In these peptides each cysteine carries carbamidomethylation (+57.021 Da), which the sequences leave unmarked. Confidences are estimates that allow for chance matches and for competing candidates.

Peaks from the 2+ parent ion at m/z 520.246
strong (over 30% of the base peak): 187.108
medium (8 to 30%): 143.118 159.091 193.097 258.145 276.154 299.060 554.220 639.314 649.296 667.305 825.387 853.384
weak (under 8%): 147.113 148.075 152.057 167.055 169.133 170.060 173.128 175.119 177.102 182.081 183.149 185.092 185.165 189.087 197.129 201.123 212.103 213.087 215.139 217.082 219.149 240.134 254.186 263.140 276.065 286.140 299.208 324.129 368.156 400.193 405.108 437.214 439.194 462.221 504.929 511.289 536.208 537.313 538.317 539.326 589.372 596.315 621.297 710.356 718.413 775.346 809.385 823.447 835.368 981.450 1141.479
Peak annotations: 187.108: y2, 667.305: b6, 853.384: b7, 159.091: immonium W, 554.220: b5, 825.387: a7, 639.314: a6, 649.296: b6-H2O, 536.208: b5-H2O, 213.087: b2-H2O, 835.368: b7-H2O, 324.129: int. HAD, 439.194: b4, 368.156: b3, 437.214: int. HADL
Assignment: ETHADLWPA
Match confidence: secure, 99%
Mods: none
Chemical formula: C47H66N12O15
Calculated monoisotopic mass: 1038.4771 Da
Cleavages seen: 5 of 8
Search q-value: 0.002
Species: Mus musculus
Precursor neutral mass: 1038.477 Da
Residues whose order the peaks leave open: E1-H3, P8-A9

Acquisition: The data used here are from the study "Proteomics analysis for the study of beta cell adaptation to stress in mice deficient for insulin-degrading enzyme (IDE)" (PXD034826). Sample: Mus musculus. The study asks how deficiency of insulin-degrading enzyme (IDE) affects protein homeostasis and the unfolded protein response in pancreatic beta cells. Islets from three IDE knockout and three wild-type non-obese diabetic (NOD) mice were compared by label-free proteomics, each sample injected three times. Experimental condition: strain: NOD; material: pancreatic islets. Digest: trypsin. Spectra from timsTOF. Charge deconvolution was applied to those fragments whose charge was readable.